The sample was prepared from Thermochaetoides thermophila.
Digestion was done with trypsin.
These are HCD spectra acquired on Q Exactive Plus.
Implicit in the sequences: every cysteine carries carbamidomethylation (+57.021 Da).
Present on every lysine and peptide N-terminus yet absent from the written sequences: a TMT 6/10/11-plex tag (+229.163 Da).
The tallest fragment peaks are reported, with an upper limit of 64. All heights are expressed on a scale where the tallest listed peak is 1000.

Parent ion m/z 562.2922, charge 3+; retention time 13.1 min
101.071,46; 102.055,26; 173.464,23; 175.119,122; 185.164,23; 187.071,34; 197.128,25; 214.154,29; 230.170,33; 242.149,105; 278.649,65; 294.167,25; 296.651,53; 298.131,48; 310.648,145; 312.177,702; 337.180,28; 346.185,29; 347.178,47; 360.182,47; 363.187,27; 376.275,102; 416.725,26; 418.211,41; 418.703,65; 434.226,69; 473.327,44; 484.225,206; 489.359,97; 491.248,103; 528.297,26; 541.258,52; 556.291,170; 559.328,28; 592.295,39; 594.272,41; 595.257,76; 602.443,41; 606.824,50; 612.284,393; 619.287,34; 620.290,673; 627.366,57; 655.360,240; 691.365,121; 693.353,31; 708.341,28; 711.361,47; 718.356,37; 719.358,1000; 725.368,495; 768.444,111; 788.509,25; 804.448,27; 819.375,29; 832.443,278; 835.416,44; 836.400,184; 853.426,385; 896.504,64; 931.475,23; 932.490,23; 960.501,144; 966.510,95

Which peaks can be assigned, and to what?
101.071: imm Q
102.055: imm E
175.119: y1
187.071: int. GE
214.154: int. IQ-CO
230.170: whole tag
242.149: int. IQ
294.167: y2-H2O
298.131: y5-NH3^2+
312.177: y2
363.187: y6^2+
418.211: y7-H2O^2+
418.703: y7-NH3^2+
434.226: b2
484.225: y4
491.248: b3
556.291: parent-H2O^3+
592.295: a4
594.272: y5-H2O
595.257: y5-NH3
612.284: y5
620.290: b4
655.360: b5-CH4SO
691.365: a5
708.341: y6-NH3
719.358: b5
725.368: y6
768.444: b6-CH4SO
804.448: a6
832.443: b6
835.416: y7-H2O
836.400: y7-NH3
853.426: y7
896.504: b7-CH4SO
960.501: b7
966.510: y8

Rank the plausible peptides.
GM[+15.9949]GEVIQLQGDHR [99%]